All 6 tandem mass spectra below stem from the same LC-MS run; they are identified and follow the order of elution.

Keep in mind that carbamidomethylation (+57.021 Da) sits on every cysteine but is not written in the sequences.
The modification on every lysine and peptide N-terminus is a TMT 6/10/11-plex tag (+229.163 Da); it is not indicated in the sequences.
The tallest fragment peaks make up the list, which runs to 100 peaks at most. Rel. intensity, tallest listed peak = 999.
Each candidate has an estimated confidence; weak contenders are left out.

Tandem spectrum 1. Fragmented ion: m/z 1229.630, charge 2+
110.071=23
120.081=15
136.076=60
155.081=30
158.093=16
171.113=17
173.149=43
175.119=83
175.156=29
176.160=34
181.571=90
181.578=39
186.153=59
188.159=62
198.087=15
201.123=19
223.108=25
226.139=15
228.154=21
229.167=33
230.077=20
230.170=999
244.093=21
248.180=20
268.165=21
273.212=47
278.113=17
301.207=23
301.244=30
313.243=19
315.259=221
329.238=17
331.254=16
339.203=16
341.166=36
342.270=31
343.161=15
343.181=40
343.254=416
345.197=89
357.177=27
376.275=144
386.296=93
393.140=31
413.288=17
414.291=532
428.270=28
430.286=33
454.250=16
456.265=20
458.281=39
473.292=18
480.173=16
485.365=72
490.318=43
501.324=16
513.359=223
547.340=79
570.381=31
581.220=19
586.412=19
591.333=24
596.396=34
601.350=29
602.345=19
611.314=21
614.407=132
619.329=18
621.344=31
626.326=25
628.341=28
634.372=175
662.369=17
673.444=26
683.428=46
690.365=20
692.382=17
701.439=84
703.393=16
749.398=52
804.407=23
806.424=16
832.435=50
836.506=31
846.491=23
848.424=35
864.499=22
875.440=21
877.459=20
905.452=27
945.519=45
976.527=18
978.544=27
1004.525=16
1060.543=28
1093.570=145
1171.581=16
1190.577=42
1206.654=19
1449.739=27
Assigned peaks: y1 +K 376.275, y2 +N 490.318, y3 +G 547.340, y4 +S 634.372, y5 +D 749.398, b1 +L 343.254, b2 +A 414.291, b3 +V 513.359, b4 +T 614.407, b5 +S 701.439, b6 +Y 864.499, b7 +N 978.544, b8 +D 1093.570, b9 +I 1206.654, b11 +QD 1449.739, y2-17 473.292, y6-64 832.435, y7-64 945.519, y8-64 1060.543, b4-18 596.396, b5-18 683.428, b6-18 846.491, a1 315.259, a2 386.296, a3 485.365, a4 586.412, a5 673.444, a6 836.506, int(AV) 171.113, int(VT) 201.123, int(ND) 230.077, int(QD) 244.093, int(YN) 278.113, int(NDI) 343.161, int(DIQ) 357.177, int(YND) 393.140, int(SYND) 480.173, imm. Y 136.076, intact tag 230.170
Suggested sequence: LAVTSYNDIQDLM[+15.9949]DSGNK
Est. probability: 0.99
Apparently also in the isolation window: DLYANTVLSGGTTM[+15.9949]YPGIADR (2+, m/z 1230.62): y1 175.119, b2 458.281, b3 621.344, y6 628.341, b4 692.382, b5 806.424

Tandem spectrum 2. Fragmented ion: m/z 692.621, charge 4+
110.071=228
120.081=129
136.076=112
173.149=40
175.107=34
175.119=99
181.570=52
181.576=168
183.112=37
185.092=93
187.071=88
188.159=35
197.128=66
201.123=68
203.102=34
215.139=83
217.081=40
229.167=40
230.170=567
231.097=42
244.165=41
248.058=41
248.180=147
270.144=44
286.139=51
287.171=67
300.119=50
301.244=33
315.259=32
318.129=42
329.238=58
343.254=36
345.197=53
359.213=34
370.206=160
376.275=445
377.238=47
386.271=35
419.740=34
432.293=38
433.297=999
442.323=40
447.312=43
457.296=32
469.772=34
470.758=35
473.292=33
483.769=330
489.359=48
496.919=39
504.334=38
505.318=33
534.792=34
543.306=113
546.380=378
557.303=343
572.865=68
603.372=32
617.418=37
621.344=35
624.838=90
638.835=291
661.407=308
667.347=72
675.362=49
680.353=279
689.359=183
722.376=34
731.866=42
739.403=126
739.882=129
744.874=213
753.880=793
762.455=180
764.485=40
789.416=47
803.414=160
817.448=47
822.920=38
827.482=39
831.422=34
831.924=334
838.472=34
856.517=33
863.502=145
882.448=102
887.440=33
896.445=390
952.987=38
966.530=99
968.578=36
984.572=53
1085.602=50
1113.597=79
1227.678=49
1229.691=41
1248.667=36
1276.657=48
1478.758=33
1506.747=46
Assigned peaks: y1 +K 376.275, y2 +G 433.297, y3 +L 546.380, y4 +D 661.407, y5 +T 762.455, y6 +T 863.502, b1 +R 386.271, b4 +HTD 739.403, b4^2+ 370.206, b5 +V 838.472, b5^2+ 419.740, b6 +Q 966.530, b6^2+ 483.769, b7 +F 1113.597, b7^2+ 557.303, b8 +Y 1276.657, b8^2+ 638.835, b9^2+ +T 689.359, b10 +E 1506.747, b10^2+ 753.880, b11^2+ +V 803.414, b12^2+ +G 831.924, b13^2+ +E 896.445, b14^2+ +I 952.987, b2-18 505.318, b4-17 722.376, b9-18^2+ 680.353, b10-18^2+ 744.874, b12-18^2+ 822.920, b13-18^2+ 887.440, a7 1085.602, a8 1248.667, a10 1478.758, int(TT-28) 175.107, int(TT-18) 185.092, int(GE) 187.071, int(IT-18) 197.128, int(TT) 203.102, int(IT) 215.139, int(TD) 217.081, int(TE) 231.097, int(EVG) 286.139, int(TTD-18) 300.119, int(TTD) 318.129, imm. H 110.071, imm. F 120.081, imm. Y 136.076, intact tag 230.170
Suggested sequence: RHTDVQFYTEVGEITTDLGK
Est. probability: 0.99

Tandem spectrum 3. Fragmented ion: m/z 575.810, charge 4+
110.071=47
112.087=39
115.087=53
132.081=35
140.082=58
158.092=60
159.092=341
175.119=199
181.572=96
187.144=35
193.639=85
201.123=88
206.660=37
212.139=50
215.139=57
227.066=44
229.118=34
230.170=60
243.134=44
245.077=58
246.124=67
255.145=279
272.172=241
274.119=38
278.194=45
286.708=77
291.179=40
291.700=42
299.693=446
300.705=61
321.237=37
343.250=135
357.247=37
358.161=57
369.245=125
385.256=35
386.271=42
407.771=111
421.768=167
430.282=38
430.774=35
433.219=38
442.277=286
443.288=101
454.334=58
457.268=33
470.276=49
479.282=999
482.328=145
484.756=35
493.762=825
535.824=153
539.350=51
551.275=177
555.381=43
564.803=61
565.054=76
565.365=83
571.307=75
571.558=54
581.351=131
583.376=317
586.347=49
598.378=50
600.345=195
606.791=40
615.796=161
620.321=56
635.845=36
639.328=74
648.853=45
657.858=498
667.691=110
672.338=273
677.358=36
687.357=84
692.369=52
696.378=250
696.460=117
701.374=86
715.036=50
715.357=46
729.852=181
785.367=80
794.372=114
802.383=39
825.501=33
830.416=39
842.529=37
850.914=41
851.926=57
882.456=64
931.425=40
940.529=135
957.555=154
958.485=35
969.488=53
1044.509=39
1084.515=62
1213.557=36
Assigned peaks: y1 +R 175.119, y2 +P 272.172, y3 +I 385.256, y4 +G 442.277, y5 +R 598.378, y5^2+ 299.693, y8^2+ +SWD 493.762, y9^2+ +D 551.275, y10^2+ +E 615.796, y11^2+ +L 672.338, y12^2+ +D 729.852, y13^2+ +E 794.372, y14^2+ +L 850.914, b1 +R 386.271, b1^2+ 193.639, b3^2+ +LT 300.705, b4^2+ +L 357.247, b5 +E 842.529, b5^2+ 421.768, b6 +D 957.555, b6^2+ 479.282, b7^2+ +L 535.824, b8^2+ +E 600.345, b9^2+ +D 657.858, b10^2+ +S 701.374, b12^2+ +WD 851.926, b13^3+ +R 620.321, b14^2+ +G 958.485, b14^3+ 639.328, y1-17 158.092, y2-17 255.145, y5-17 581.351, y5-17^2+ 291.179, y6-17 696.378, y7-17 882.456, y8-17 969.488, y8-18^2+ 484.756, y9-17 1084.515, y10-17 1213.557, y10-18^2+ 606.791, y13-18^2+ 785.367, b2-17 482.328, b3-17 583.376, b3-18^2+ 291.700, b4-17 696.460, b5-17 825.501, b6-17 940.529, b6-18^2+ 470.276, b9-18^2+ 648.853, b10-18^2+ 692.369, p-18^4+ 571.307, p-17^4+ 571.558, int(LT-28) 187.144, int(DL-28) 201.123, int(LT) 215.139, int(ED-18) 227.066, int(DL) 229.118, int(LE) 243.134, int(ED) 245.077, int(SW-28) 246.124, int(SW) 274.119, int(LED) 358.161, int(LTLE) 457.268, imm. R-17 112.087, imm. W 159.092, intact tag 230.170
Suggested sequence: RLTLEDLEDSWDRGIPR
Est. probability: 0.99

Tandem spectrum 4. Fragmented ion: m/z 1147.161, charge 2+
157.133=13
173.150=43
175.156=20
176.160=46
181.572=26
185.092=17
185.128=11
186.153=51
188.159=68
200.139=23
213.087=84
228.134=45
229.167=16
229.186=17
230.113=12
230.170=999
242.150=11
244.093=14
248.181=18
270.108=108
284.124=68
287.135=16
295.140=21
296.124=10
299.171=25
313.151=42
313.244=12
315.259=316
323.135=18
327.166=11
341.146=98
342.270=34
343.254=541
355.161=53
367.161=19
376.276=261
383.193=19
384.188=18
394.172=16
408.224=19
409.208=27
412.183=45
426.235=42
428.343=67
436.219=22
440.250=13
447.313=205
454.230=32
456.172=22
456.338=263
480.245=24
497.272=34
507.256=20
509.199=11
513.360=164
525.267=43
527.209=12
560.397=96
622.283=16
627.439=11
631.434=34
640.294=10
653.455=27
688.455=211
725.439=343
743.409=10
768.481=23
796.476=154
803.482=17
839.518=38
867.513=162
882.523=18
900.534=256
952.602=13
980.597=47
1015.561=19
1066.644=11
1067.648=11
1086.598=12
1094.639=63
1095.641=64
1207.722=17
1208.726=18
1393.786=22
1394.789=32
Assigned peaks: y1 +K 376.276, y2 +A 447.313, y3 +L 560.397, y4 +A 631.434, y5 +G 688.455, y6 +D 803.482, y7 +P 900.534, y8 +D 1015.561, y9 +A 1086.598, b1 +L 343.254, b2 +L 456.338, b3 +G 513.360, b5 +PD 725.439, b6 +A 796.476, b7 +A 867.513, b8 +I 980.597, b9 +N 1094.639, b10 +L 1207.722, b12 +AD 1393.786, y7-18 882.523, a1 315.259, a2 428.343, a6 768.481, a7 839.518, a8 952.602, a9 1066.644, int(AI-28) 157.133, int(PD-28) 185.092, int(AI) 185.128, int(IN-28) 200.139, int(PD) 213.087, int(IN) 228.134, int(GAL) 242.150, int(DGA) 244.093, int(GPD) 270.108, int(PDA) 284.124, int(AIN) 299.171, int(GPDA) 341.146, int(PDAA) 355.161, int(LGPD) 383.193, int(PDGAL) 454.230, int(PDGALA) 525.267, intact tag 230.170, a9 isotope 1067.648, b9 isotope 1095.641, b10 isotope 1208.726, b12 isotope 1394.789
Suggested sequence: LLGPDAAINLADPDGALAK
Est. probability: 0.99

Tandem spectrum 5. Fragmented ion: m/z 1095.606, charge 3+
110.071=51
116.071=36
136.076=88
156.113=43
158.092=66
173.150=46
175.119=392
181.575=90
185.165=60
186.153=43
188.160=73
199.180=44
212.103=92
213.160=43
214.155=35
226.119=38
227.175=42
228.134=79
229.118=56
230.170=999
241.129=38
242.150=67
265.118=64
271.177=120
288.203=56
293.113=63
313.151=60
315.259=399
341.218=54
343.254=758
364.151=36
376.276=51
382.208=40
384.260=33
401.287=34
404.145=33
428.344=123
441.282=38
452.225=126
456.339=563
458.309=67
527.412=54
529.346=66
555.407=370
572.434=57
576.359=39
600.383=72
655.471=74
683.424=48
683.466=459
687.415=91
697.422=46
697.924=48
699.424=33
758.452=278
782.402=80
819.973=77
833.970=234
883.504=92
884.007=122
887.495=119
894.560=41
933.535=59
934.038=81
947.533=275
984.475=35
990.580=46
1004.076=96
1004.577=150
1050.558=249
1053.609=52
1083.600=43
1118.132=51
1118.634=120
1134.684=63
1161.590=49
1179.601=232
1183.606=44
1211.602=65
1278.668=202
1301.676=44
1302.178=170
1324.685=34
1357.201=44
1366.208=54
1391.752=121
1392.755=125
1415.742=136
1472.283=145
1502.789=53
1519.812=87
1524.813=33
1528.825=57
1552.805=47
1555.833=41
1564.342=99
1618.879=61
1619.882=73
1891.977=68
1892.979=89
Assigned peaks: y1 +R 175.119, y2 +I 288.203, y3 +L 401.287, y4 +G 458.309, y5 +A 529.346, y6 +A 600.383, y7 +S 687.415, y8 +A 758.452, y9 +E 887.495, y10 +Y 1050.558, y11 +E 1179.601, y12 +V 1278.668, y13 +L 1391.752, y14 +Q 1519.812, y15 +V 1618.879, y18 +GSE 1891.977, y24^2+ 1301.676, b1 +L 343.254, b2 +I 456.339, b3 +V 555.407, b4 +Q 683.466, b6 +PN 894.560, b8^2+ +TR 576.359, b10^2+ +LE 697.422, b13^2+ +GSE 833.970, b14^2+ +V 883.504, b15^2+ +Q 947.533, b16^2+ +L 1004.076, b17^2+ +V 1053.609, b18^2+ +E 1118.132, y1-17 158.092, y2-17 271.177, y3-17 384.260, y4-17 441.282, y11-18 1161.590, y14-17 1502.789, y25-17^2+ 1357.201, b8-17 1134.684, a1 315.259, a2 428.344, a3 527.412, a4 655.471, int(IV-28) 185.165, int(LI-28) 199.180, int(PN) 212.103, int(IV) 213.160, int(QL-28) 214.155, int(QP) 226.119, int(LI) 227.175, int(VQ) 228.134, int(EV) 229.118, int(QL) 242.150, int(EY-28) 265.118, int(EY) 293.113, int(PNT) 313.151, int(IVQ) 341.218, int(YEA) 364.151, imm. Y 136.076, intact tag 230.170, b10^2+ isotope 697.924, b14^2+ isotope 884.007, b16^2+ isotope 1004.577, b18^2+ isotope 1118.634, y13 isotope 1392.755, y15 isotope 1619.882, y18 isotope 1892.979
Suggested sequence: LIVQPNTRLEGSEVQLVEYEASAAGLIR
Est. probability: 0.99

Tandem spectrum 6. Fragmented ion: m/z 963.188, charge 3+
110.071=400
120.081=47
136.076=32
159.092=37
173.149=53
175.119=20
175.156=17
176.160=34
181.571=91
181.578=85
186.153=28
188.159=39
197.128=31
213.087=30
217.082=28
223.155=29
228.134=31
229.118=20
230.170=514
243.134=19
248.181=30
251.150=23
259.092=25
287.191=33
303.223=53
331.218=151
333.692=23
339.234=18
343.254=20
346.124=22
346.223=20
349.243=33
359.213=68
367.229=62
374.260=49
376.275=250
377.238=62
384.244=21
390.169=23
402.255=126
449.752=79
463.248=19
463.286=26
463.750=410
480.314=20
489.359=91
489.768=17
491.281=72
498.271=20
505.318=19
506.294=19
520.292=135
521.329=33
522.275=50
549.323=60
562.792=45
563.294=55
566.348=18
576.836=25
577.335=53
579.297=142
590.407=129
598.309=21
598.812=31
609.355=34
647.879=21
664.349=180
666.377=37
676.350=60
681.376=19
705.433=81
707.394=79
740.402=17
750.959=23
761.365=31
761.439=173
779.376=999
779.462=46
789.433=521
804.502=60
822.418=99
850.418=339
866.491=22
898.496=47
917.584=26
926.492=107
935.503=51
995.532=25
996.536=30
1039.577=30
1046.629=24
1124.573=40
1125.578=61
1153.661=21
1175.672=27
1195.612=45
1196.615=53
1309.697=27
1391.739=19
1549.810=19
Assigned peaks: y1 +K 376.275, y2 +L 489.359, y3 +T 590.407, y4 +D 705.433, y5 +V 804.502, y6 +L 917.584, y7 +E 1046.629, y8 +E 1175.672, y10 +SE 1391.739, y12 +SA 1549.810, b1 +E 359.213, b2 +Y 522.275, b3 +G 579.297, b4 +P 676.350, b5 +I 789.433, b6 +H 926.492, b6^2+ 463.750, b7 +I 1039.577, b7^2+ 520.292, b8^2+ +L 576.836, y3-17^2+ 287.191, a1 331.218, a5 761.439, a6 898.496, int(SEE) 346.124, imm. H 110.071, imm. Y 136.076, imm. W 159.092, intact tag 230.170
Suggested sequence: EYGPIHILWSASEEELVDTLK
Est. probability: 0.99

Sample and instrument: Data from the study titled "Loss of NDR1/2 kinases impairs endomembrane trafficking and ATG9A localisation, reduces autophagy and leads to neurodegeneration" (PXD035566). Taxon: Mus musculus. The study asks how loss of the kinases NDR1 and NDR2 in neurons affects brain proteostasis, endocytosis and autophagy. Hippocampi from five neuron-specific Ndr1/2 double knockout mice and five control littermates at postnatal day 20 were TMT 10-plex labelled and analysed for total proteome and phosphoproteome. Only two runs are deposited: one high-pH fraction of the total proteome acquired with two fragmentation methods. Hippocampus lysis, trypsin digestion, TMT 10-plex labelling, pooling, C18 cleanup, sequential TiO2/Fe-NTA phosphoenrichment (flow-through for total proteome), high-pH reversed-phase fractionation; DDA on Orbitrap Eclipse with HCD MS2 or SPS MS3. Sample conditions: strain: C57BL/6J background; material: hippocampus; time: postnatal day 20; extract: total proteome (phospho-enrichment flow-through), high-pH reversed-phase fraction; tmt mix: 5 control and 5 Ndr1/2 double knockout hippocampi; fraction: high-pH fraction 4. enzyme=trypsin. For these measurements the instrument was Orbitrap Eclipse and fragmentation was done by HCD.